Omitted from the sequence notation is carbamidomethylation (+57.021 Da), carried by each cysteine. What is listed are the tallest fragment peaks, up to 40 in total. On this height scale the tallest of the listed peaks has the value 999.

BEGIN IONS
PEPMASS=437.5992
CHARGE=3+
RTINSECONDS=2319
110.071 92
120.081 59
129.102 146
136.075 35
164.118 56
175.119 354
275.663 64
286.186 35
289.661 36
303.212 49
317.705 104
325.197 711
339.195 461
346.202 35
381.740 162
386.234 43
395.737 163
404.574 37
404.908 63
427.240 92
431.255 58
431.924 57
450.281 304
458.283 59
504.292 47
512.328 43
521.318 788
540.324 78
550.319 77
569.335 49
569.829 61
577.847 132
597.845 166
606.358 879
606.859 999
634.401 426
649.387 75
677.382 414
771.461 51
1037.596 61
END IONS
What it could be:
1. VGNRLHLAFKR | 0.99
Mods: none; Molecular formula: C59H99N21O13; Mass error: +2.0 ppm; Explained intensity: 81%; Bonds covered: 9 of 10; Order not fixed by the main ion series: N3-R4
Assignments: 175.119: y1 | 303.212: y2 | 450.281: y3 | 521.318: y4 | 634.401: y5 | 317.705: y5²⁺ | 771.461: y6 | 386.234: y6²⁺ | 577.847: y9²⁺ | 606.358: y10²⁺ | 404.574: y10³⁺ | 427.240: b4 | 540.324: b5 | 677.382: b6 | 339.195: b6²⁺ | 395.737: b7²⁺ | 431.255: b8²⁺ | 286.186: y2-NH3 | 504.292: y4-NH3 | 569.335: y9-NH3²⁺ | 597.845: y10-NH3²⁺ | 129.102: a2 | 512.328: a5 | 649.387: a6 | 431.924: precursor-NH3³⁺ | 110.071: imm H | 120.081: imm F | 606.859: y10²⁺+i

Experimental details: The biological source of the sample is Homo sapiens. Fragmentation mode: HCD.